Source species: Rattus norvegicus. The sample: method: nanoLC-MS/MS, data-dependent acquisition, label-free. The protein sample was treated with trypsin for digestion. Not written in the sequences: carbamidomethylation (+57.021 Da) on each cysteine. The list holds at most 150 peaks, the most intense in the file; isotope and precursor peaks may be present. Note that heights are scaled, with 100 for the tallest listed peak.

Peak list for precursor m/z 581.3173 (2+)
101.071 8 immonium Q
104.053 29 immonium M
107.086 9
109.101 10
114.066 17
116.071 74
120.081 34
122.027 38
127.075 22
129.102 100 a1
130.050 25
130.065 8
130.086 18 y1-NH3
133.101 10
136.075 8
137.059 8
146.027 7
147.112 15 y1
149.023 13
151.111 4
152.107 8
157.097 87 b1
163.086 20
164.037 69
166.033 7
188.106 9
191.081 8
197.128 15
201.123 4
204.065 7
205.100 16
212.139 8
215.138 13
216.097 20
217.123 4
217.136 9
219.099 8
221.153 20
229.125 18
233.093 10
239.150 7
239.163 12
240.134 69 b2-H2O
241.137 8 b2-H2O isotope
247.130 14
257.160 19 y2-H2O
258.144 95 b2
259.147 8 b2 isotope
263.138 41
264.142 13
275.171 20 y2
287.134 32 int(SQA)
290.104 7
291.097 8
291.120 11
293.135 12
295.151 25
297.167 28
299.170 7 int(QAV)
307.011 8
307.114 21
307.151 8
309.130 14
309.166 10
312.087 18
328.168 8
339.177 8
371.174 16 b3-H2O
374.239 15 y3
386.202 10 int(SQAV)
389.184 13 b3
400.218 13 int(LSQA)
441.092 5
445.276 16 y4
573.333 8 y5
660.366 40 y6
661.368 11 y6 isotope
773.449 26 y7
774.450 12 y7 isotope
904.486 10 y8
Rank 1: (carb)-LTMLSQAVQK
P(correct): 90%
Not ruled out: none
PTMs: carbamylation on the N-terminus
Explained intensity: 46%
Bond coverage: 9 of 9
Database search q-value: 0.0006
From protein: Glycosylation-dependent cell adhesion molecule 1 (Glycam1, Q04807)
Observed mass: 1160.620 Da
Residues whose order the peaks leave open: none